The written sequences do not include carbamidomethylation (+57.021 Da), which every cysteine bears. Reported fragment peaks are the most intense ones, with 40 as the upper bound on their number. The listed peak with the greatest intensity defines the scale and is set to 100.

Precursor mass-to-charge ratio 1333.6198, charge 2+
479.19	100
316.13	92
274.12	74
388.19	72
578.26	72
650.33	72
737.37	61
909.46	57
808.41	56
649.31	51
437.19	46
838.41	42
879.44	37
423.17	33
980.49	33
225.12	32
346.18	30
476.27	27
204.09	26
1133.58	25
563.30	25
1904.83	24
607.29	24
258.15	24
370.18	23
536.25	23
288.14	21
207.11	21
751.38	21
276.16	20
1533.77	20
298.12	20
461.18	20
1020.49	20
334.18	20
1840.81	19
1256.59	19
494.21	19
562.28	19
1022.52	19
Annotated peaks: 276.16 -> y2 | 476.27 -> y4 | 563.30 -> y5 | 650.33 -> y6 | 751.38 -> y7 | 838.41 -> y8 | 909.46 -> y9 | 1022.52 -> y10 | 274.12 -> b2 | 437.19 -> b3 | 536.25 -> b4 | 607.29 -> b5 | 258.15 -> y2-H2O | 1133.58 -> y11-NH3 | 334.18 -> int YVA | 423.17 -> int CYV | 494.21 -> int CYVA
Sequence: LCYVALDFEQEM(+15.99)QIASTSSSLEK selected as M+1 [0.75] or LCYVALDFEQ(+0.98)EM(+15.99)QIASTSSSLEK [0.10] or another sequence or form [0.15]
The extra dalton could be deamidation or an isotope peak.
Protein's organism: Dreissena polymorpha | Neutral mass: 2665.225 Da (M+1 peak)

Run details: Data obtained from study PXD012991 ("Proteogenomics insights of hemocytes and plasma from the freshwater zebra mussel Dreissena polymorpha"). The analysed material came from Dreissena polymorpha. Enzyme: trypsin. Spectra were acquired on Q Exactive.